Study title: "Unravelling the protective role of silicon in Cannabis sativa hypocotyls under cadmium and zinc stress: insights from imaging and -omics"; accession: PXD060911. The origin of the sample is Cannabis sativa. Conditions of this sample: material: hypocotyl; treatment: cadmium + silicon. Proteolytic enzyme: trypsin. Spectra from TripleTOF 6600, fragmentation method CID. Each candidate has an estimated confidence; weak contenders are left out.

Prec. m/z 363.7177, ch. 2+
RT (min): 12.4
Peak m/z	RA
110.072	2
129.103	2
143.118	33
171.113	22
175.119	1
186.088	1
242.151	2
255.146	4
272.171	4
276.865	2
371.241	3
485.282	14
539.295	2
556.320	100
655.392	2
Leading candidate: AVANVPR [99%]
Modifications: none
Theoretical neutral mass: 725.4184 Da
Explained intensity: 97%
Observed mass: 725.421 Da
Order not fixed by the main ion series: none
Peak assignments: a2 143.118 | b2 171.113 | y1 175.119 | int(AN) 186.088 | b3 242.151 | y2-NH3 255.146 | y2 272.171 | y3 371.241 | y4 485.282 | y5-NH3 539.295 | y5 556.320 | y6 655.392